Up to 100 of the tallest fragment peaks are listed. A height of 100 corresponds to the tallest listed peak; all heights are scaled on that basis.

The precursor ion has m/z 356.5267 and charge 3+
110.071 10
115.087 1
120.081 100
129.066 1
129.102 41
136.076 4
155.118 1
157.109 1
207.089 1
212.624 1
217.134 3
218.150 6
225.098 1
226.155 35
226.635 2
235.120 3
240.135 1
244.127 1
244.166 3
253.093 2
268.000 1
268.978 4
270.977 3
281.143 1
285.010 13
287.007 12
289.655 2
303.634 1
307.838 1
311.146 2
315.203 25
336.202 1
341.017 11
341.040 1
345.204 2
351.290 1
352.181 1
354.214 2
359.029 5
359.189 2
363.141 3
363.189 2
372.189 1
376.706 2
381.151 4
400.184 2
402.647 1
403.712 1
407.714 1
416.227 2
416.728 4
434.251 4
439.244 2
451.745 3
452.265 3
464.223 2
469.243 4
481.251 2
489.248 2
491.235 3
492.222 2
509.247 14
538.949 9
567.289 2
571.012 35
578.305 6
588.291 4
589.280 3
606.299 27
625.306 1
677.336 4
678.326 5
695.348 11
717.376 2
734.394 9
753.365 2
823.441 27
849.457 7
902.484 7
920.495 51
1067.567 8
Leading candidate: FPKQDHPKA [confident]
Share of listed intensity explained: 62% | Protein match: Lysosomal-trafficking regulator (LYST, Q99698) | Residues whose order the peaks leave open: K8-A9
Fragment annotation: 218.150 [y2]; 315.203 [y3]; 452.265 [y4]; 226.635 [y4++]; 567.289 [y5]; 695.348 [y6]; 823.441 [y7]; 920.495 [y8]; 753.365 [b6]; 434.251 [y4-H2O]; 677.336 [y6-H2O]; 678.326 [y6-NH3]; 403.712 [y7-NH3++]; 902.484 [y8-H2O]; 451.745 [y8-H2O++]; 481.251 [b8-NH3++]; 217.134 [a2]; 1067.567 [prec]; 225.098 [int DH-CO]; 226.155 [int PK]; 235.120 [int HP]; 253.093 [int DH]; 354.214 [int PKQ]; 372.189 [int KQD]; 381.151 [int QDH]; 469.243 [int PKQD]; 509.247 [int KQDH]; 606.299 [int PKQDH]; 110.071 [imm H]; 120.081 [imm F]

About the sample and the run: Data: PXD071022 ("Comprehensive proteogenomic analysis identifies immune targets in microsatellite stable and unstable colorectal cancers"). The sample was taken from Homo sapiens. The sample: material: primary tumor tissue (colon); clinical group: colorectal adenocarcinoma; extract: HLA class I peptides (W6/32 immunoprecipitation). The peptides were analyzed without enzymatic digestion. Tandem mass spectra were obtained on Orbitrap Ascend.